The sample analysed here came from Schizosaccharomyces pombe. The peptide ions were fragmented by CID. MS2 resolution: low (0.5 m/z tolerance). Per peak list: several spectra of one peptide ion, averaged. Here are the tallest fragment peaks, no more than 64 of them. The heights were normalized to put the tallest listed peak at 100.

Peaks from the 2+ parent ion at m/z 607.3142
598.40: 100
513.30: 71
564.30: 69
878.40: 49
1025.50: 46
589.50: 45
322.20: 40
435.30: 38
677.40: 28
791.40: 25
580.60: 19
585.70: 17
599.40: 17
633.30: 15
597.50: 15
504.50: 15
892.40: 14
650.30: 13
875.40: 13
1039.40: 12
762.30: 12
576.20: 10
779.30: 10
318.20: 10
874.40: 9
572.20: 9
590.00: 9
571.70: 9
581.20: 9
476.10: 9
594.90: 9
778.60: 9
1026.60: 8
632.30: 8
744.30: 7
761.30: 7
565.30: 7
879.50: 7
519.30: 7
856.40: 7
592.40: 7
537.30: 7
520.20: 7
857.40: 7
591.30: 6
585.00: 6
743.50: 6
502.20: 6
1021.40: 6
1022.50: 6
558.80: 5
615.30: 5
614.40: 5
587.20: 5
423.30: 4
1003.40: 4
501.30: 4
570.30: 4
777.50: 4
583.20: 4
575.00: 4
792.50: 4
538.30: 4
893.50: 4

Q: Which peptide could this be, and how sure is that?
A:
  STFSNLEIFR | confident, 99%

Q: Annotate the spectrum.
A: 318.20 b(3)-18; 322.20 y(2); 435.30 y(3); 513.30 y(8)^2; 519.30 b(5)-18; 537.30 b(5); 564.30 y(4); 565.30 y(4)+i; 598.40 prec-18^2; 632.30 b(6)-18; 633.30 b(6)-17; 650.30 b(6); 677.40 y(5); 761.30 b(7)-18; 762.30 b(7)-17; 779.30 b(7); 791.40 y(6); 792.50 y(6)+i; 874.40 b(8)-18; 875.40 b(8)-17; 878.40 y(7); 879.50 y(7)+i; 892.40 b(8); 893.50 b(8)+i; 1021.40 b(9)-18; 1025.50 y(8); 1026.60 y(8)+i; 1039.40 b(9)

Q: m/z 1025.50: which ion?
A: Peak m/z 1025.50 -> y(8): the last 8 residues (FSNLEIFR), charge 1+.